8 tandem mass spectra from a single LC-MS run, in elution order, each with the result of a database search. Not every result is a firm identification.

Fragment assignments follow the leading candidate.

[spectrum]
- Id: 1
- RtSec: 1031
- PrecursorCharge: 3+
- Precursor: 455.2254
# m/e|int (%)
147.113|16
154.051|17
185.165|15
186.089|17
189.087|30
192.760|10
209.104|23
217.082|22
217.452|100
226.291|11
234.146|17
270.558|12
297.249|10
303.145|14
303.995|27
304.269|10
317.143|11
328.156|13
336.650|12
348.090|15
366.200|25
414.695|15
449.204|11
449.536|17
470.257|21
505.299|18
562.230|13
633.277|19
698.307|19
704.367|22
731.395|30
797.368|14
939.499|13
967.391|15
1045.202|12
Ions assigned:
- a2, 189.09
- y7, 731.40
- y7++, 366.20
- b2, 217.08
- y9++, 470.26
- b6, 633.28
- y5, 505.30
- y2, 234.15
- y1, 147.11
- y9, 939.50
- b5, 562.23
- b6++, 317.14
Candidate: SEAHHAPEASLSK, probability 99%
Mods: none | Chemical formula: C57H90N18O21 | Error: +1.2 ppm | Species: Bos taurus

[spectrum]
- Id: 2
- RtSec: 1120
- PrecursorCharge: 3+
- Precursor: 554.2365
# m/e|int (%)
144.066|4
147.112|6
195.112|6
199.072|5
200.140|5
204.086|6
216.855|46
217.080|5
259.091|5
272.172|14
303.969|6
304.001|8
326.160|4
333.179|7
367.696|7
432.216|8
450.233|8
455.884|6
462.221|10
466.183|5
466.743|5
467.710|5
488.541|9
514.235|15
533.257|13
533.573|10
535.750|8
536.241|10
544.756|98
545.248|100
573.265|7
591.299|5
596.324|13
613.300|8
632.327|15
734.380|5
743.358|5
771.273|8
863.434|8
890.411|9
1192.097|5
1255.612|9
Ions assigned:
- y6, 632.33
- y5, 533.26
- y4, 462.22
- y8, 890.41
- y3, 333.18
- y1, 147.11
- y7-H2O, 743.36
Candidate: DHSSQSEEEVAEGEK, probability 90%
Mods: none | Chemical formula: C65H101N19O32 | Error: +1.0 ppm

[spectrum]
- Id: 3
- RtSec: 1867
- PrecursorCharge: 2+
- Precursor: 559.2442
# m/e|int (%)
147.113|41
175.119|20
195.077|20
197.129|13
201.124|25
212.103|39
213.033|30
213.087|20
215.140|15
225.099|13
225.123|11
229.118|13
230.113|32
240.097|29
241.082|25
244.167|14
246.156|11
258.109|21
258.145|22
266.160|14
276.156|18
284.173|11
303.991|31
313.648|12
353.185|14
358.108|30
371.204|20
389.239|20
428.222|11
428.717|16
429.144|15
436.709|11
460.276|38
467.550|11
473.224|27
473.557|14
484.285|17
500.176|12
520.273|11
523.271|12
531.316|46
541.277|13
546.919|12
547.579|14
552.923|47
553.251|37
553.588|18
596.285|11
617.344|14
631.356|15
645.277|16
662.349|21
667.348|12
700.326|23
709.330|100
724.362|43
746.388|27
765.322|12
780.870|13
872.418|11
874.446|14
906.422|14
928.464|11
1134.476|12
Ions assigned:
- y7, 724.36
- y1, 147.11
- y2-NH3, 258.15
- y6, 667.35
- y5, 520.27
Candidate: DDYGFSGTQK, probability 90%
Mods: none | Chemical formula: C48H68N12O19 | Error: +1.3 ppm | Species: Bos taurus

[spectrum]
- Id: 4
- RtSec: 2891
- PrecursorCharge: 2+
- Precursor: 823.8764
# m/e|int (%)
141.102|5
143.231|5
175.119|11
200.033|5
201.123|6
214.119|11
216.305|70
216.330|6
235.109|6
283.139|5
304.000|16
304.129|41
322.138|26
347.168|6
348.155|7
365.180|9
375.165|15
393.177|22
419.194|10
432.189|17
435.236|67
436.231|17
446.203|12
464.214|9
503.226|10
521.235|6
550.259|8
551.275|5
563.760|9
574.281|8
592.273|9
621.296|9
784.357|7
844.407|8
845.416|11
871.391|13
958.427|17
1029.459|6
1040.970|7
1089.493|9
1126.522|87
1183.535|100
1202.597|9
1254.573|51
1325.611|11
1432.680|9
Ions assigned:
- y11, 1183.54
- y10, 1126.52
- y3, 435.24
- y12, 1254.57
- b3-H2O, 304.13
- b3, 322.14
- b4, 393.18
- y8, 958.43
- b4-H2O, 375.17
- y7, 871.39
- b5-H2O, 446.20
- y13, 1325.61
- y1, 175.12
- b6-H2O, 503.23
- y11++, 592.27
- y5, 621.30
- b5, 464.21
- a4, 365.18
- y10++, 563.76
- y4, 550.26
- y6, 784.36
- int(YA), 235.11
- y9, 1029.46
- b6, 521.24
Candidate: ASYAAGPASSYADPYR, probability 98%
Mods: none | Chemical formula: C73H103N19O25 | Error: +0.6 ppm | Species: Bos taurus

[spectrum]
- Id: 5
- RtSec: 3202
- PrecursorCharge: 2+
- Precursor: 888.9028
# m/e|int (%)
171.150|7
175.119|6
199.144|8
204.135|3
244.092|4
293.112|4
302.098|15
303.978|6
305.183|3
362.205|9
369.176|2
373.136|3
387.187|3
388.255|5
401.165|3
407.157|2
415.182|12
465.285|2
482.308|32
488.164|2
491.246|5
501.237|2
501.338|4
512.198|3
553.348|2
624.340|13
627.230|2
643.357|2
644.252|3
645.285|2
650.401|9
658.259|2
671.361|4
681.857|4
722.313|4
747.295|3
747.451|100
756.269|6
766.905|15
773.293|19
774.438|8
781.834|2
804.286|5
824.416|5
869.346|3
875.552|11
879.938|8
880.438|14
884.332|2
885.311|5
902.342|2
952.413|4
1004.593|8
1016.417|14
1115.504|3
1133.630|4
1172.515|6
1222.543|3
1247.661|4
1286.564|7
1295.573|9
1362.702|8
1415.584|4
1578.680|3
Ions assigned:
- y9, 1016.42
- b3, 362.21
- b2, 199.14
- b11, 1286.56
- a2, 171.15
- y11, 1172.52
- b4, 491.25
- y9-CH4SO, 952.41
- y7, 722.31
- b12, 1415.58
- y8, 869.35
- y12-CH4SO, 1222.54
- y10, 1115.50
- y3, 305.18
- y2, 204.14
- y14, 1578.68
- b6-NH3, 645.29
Candidate: VVYENGVFM[Oxidation]C[Carbamidomethyl]AEGTGK, probability 99%
Mods: oxidation on M9 and carbamidomethylation on C10 | Chemical formula: C76H117N19O26S2 | Error: +2.9 ppm | Species: Bos taurus

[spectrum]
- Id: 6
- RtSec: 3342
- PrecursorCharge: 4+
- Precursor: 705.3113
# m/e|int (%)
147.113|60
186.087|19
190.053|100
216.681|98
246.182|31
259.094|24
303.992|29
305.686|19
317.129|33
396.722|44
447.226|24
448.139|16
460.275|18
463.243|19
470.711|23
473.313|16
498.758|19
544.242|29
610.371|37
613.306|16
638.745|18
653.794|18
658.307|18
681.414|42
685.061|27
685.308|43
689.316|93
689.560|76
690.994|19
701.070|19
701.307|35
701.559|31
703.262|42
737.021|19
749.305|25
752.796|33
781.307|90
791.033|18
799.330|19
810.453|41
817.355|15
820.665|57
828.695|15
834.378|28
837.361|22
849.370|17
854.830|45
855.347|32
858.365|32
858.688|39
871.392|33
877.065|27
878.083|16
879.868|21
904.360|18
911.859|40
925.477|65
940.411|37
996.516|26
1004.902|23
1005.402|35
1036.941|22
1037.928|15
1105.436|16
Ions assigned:
- b1, 190.05
- parent-CH4SO++++, 689.32
- b12++, 781.31
- parent-CH4SO++++ M+1, 689.56
- y8, 925.48
- y1, 147.11
- b20+++, 820.67
- b13++, 854.83
- y7-H2O++, 396.72
- y6, 681.41
- b10++, 703.26
- y7, 810.45
- b14++, 911.86
- y5, 610.37
- b16++ M+1, 1005.40
- b11++, 752.80
- b21+++, 858.37
- y2, 246.18
- y22+++, 877.07
- y9, 996.52
- int(EE), 259.09
- b16++, 1004.90
- y18+++, 690.99
- y9++, 498.76
- int(NA), 186.09
- y5++, 305.69
- y8++, 463.24
- b9++, 638.75
- b6, 904.36
- y20+++, 791.03
- b3, 448.14
- y4, 473.31
Candidate: [Acetyl]-M[Oxidation]EEYHRPC[Carbamidomethyl]DEVGFNADEAHNIVK, probability 99%
Mods: acetylation on the N-terminus, oxidation on M1 and carbamidomethylation on C8 | Chemical formula: C119H176N34O42S2 | Error: +1.4 ppm | Species: Bos taurus

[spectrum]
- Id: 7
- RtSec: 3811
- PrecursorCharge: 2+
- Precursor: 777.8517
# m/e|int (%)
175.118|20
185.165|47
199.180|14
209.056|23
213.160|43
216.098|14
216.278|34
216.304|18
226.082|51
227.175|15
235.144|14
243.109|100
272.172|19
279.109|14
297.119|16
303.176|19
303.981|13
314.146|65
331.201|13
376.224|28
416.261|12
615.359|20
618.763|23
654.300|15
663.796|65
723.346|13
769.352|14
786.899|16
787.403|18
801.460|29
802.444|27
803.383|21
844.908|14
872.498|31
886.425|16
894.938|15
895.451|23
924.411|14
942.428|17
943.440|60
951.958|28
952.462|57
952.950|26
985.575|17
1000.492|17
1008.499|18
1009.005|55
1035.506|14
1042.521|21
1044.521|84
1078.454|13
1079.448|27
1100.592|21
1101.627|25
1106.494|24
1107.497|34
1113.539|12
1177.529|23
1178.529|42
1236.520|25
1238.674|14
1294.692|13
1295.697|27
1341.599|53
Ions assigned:
- y13++, 663.80
- parent-NH3++, 769.35
Candidate: DIPNMFM[Oxidation]DSAGGVGK, probability 35% / DIPNM[Oxidation]FMDSAGGVGK, probability 25%
Probably co-isolated: NQALNTDNYGHDLASVQALQR (3+), giving y1 175.12, b2 243.11, y2 303.18, b3 314.15, y3 416.26, y5 615.36, y7 801.46, y8 872.50, y9 985.58, y12 1294.69

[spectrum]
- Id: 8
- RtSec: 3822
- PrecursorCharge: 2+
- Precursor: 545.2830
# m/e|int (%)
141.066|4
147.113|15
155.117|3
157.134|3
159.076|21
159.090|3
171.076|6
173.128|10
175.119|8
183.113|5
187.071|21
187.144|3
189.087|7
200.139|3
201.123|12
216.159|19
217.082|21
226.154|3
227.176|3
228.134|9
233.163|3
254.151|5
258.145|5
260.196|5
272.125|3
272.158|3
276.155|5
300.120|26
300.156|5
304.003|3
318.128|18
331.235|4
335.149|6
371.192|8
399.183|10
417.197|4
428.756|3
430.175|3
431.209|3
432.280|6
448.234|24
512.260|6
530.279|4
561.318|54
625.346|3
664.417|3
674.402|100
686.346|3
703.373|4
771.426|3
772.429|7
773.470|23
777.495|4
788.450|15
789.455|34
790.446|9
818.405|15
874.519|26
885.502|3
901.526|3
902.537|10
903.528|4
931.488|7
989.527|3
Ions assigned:
- b2, 159.08
- y6, 818.41
- y1, 147.11
- y7, 931.49
- y2, 276.16
- y2-H2O, 258.15
- b3-H2O, 254.15
- y5, 703.37
- b2-H2O, 141.07
- y5-NH3, 686.35
- immonium W, 159.09
- b3, 272.16
Candidate: GTLDQWIEK, probability 90%
Mods: none | Chemical formula: C49H76N12O16 | Error: +1.1 ppm
Probably co-isolated: TDTVLILC[Carbamidomethyl]R (2+), giving y1 175.12, b2 217.08, b3 318.13, y2 335.15, b4 417.20, y3 448.23, b5 530.28, y4 561.32, y5 674.40, y6 773.47, y7 874.52

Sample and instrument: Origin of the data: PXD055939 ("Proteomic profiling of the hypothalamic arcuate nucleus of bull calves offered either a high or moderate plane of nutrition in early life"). The sample was sourced from Bos taurus. The study asks how a high versus moderate plane of nutrition from 2 to 12 weeks of age affects the proteome of the hypothalamic arcuate nucleus in dairy bull calves, in the context of earlier reproductive development. Arcuate nucleus tissue was collected at 12 weeks of age from calves in both diet groups and analysed by label-free proteomics, alongside miRNA and mRNA sequencing. Recorded for this sample: material: hypothalamic arcuate nucleus. The digestion used trypsin. Spectra from Q Exactive HF, fragmentation method HCD.